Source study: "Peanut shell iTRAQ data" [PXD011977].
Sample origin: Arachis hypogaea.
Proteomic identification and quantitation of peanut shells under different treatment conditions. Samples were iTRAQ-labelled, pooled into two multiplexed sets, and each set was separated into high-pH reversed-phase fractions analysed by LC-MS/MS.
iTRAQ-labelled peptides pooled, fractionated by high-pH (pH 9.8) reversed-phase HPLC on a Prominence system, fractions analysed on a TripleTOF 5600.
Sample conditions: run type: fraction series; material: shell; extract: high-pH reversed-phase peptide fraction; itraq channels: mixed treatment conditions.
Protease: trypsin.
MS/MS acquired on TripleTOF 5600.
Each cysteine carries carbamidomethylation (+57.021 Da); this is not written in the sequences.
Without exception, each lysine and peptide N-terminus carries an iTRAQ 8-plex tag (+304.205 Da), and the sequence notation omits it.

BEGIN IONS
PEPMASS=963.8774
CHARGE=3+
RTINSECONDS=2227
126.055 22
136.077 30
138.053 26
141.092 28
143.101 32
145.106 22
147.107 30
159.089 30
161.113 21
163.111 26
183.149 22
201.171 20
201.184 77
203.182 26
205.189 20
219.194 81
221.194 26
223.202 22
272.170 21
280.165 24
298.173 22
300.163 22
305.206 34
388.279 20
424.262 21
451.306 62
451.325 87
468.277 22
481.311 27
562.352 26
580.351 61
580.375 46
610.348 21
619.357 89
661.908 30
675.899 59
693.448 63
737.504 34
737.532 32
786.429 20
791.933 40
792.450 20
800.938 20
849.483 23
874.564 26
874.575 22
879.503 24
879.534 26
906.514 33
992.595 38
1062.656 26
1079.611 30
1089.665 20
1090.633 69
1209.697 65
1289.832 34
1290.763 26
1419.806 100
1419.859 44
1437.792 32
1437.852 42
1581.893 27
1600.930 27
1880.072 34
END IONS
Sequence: KHSEFISYPISLWIEK 99%
PTMs: only the fixed ones
Chemical formula: C116[13C]21H213N30[15N]3O34
Calculated monoisotopic mass: 2888.6568 Da
Precursor mass error: -16.1 ppm
Backbone bonds with an ion: 15 of 15
Order not fixed by the main ion series: none
Peak labels:
* 136.077 = immonium Y
* 159.089 = immonium W
* 280.165 = int PIS-H2O
* 298.173 = int PIS
* 451.325 = y_1
* 481.311 = b_3++
* 562.352 = y_2-H2O
* 580.351 = y_2
* 610.348 = b_5-H2O++
* 619.357 = b_5++
* 675.899 = b_6++
* 693.448 = y_3
* 737.504 = b_1
* 791.933 = b_8-H2O++
* 792.450 = b_8-NH3++
* 800.938 = b_8++
* 849.483 = b_9++
* 874.575 = b_2
* 879.534 = y_4
* 992.595 = y_5
* 1062.656 = y_6-NH3
* 1079.611 = y_6
* 1090.633 = b_4
* 1419.806 = b_7-H2O
* 1437.852 = b_7
* 1600.930 = b_8
* 1880.072 = b_11-H2O